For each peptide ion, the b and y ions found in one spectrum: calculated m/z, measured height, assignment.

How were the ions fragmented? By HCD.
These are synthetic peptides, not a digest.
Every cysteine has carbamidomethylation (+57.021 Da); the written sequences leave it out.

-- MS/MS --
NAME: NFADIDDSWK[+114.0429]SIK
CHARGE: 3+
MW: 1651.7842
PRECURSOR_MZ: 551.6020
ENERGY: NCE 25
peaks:
147.113 : 21 [y1]
260.197 : 7 [y2]
262.119 : 33 [b2]
295.187 : 1 [y4^2]
333.156 : 8 [b3]
347.229 : 27 [y3]
388.227 : 5 [y5^2]
431.743 : 9 [y6^2]
448.183 : 4 [b4]
489.256 : 8 [y7^2]
546.770 : 20 [y8^2]
561.267 : 3 [b5]
589.367 : 29 [y4]
603.312 : 33 [y9^2]
660.825 : 54 [y10^2]
696.344 : 100 [y11^2]
769.878 : 20 [y12^2]
775.446 : 13 [y5]
862.478 : 12 [y6]
977.505 : 14 [y7]
1092.532 : 24 [y8]
1205.616 : 3 [y9]

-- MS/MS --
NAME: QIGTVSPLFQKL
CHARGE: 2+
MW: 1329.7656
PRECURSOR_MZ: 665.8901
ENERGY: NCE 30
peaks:
132.102 : 51 [y1]
242.150 : 23 [b2]
260.197 : 71 [y2]
299.171 : 27 [b3]
373.234 : 7 [y6^2]
388.255 : 29 [y3]
400.219 : 10 [b4]
416.750 : 4 [y7^2]
499.287 : 7 [b5]
535.324 : 34 [y4]
545.319 : 5 [y10^2]
586.320 : 8 [b6]
745.461 : 80 [y6]
796.456 : 5 [b8]
832.493 : 100 [y7]
931.561 : 55 [y8]
1032.609 : 26 [y9]
1089.630 : 83 [y10]

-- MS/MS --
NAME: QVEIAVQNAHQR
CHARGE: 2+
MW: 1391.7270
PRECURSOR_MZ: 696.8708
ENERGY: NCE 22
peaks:
175.119 : 20 [y1]
228.134 : 38 [b2]
303.178 : 45 [y2]
357.177 : 57 [b3]
426.725 : 2 [y7^2]
440.236 : 40 [y3]
462.244 : 7 [y8^2]
470.261 : 37 [b4]
511.274 : 19 [y4]
518.786 : 19 [y9^2]
541.298 : 37 [b5]
583.307 : 65 [y10^2]
625.316 : 46 [y5]
632.841 : 12 [y11^2]
640.366 : 31 [b6]
753.375 : 89 [y6]
768.425 : 9 [b7]
852.443 : 69 [y7]
882.468 : 6 [b8]
923.481 : 100 [y8]
953.505 : 10 [b9]
1036.565 : 43 [y9]
1090.564 : 18 [b10]
1165.607 : 57 [y10]

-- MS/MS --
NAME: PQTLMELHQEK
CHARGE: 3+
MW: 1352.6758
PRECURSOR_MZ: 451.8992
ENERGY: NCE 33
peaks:
147.113 : 66 [y1]
226.119 : 92 [b2]
271.140 : 40 [y4^2]
276.155 : 17 [y2]
327.166 : 55 [b3]
327.682 : 27 [y5^2]
392.203 : 5 [y6^2]
404.214 : 42 [y3]
440.250 : 31 [b4]
457.724 : 32 [y7^2]
475.742 : 7 [b8^2]
514.266 : 13 [y8^2]
539.771 : 5 [b9^2]
541.273 : 100 [y4]
564.790 : 15 [y9^2]
571.291 : 14 [b5]
604.292 : 3 [b10^2]
628.819 : 6 [y10^2]
654.357 : 53 [y5]
700.333 : 11 [b6]
783.400 : 54 [y6]
813.417 : 5 [b7]
914.440 : 74 [y7]
1027.524 : 20 [y8]
1128.572 : 5 [y9]

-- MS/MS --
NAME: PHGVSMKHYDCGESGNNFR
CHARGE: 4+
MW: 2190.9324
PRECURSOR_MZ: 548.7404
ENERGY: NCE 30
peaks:
175.119 : 8 [y1]
235.119 : 44 [b2]
275.640 : 3 [y4^2]
292.140 : 2 [b3]
304.151 : 2 [y5^2]
322.187 : 18 [y2]
347.667 : 12 [y6^2]
384.847 : 3 [b10^3]
391.209 : 5 [b4]
436.230 : 29 [y3]
457.197 : 5 [b12^3]
478.241 : 5 [b5]
500.212 : 15 [b13^3]
519.253 : 2 [b9^2]
529.222 : 8 [b14^3]
550.273 : 42 [y4]
576.766 : 9 [b10^2]
607.295 : 69 [y5]
609.281 : 6 [b6]
653.281 : 5 [y17^3]
656.782 : 5 [b11^2]
685.292 : 18 [b12^2]
694.327 : 100 [y6]
698.967 : 2 [y18^3]
737.376 : 2 [b7]
749.814 : 18 [b13^2]
793.330 : 2 [b14^2]
821.840 : 6 [b15^2]
823.369 : 7 [y7]
880.391 : 6 [y8]

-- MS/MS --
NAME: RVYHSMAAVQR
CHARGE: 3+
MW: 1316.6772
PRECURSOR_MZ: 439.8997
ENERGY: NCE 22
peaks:
175.119 : 8 [y1]
272.664 : 2 [y5^2]
278.653 : 57 [b4^2]
303.178 : 6 [y2]
322.169 : 94 [b5^2]
338.184 : 4 [y6^2]
381.700 : 8 [y7^2]
387.689 : 38 [b6^2]
402.246 : 17 [y3]
419.240 : 22 [b3]
423.208 : 48 [b7^2]
450.229 : 5 [y8^2]
458.727 : 21 [b8^2]
473.283 : 46 [y4]
508.261 : 5 [b9^2]
544.320 : 100 [y5]
556.299 : 33 [b4]
572.290 : 2 [b10^2]
581.295 : 2 [y10^2]
643.331 : 8 [b5]
675.361 : 30 [y6]
762.393 : 24 [y7]
774.372 : 2 [b6]

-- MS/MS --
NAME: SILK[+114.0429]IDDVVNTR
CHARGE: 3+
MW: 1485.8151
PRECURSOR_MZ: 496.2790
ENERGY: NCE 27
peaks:
175.119 : 3 [y1]
201.123 : 33 [b2]
245.143 : 4 [y4^2]
276.167 : 5 [y2]
294.677 : 1 [y5^2]
314.207 : 4 [b3]
390.210 : 39 [y3]
450.245 : 1 [b7^2]
466.246 : 1 [y8^2]
489.278 : 65 [y4]
556.345 : 5 [b4]
587.315 : 34 [y9^2]
588.346 : 16 [y5]
643.857 : 100 [y10^2]
669.429 : 3 [b5]
703.373 : 18 [y6]
784.456 : 2 [b6]
818.400 : 30 [y7]
899.483 : 10 [b7]
931.484 : 41 [y8]
998.552 : 8 [b8]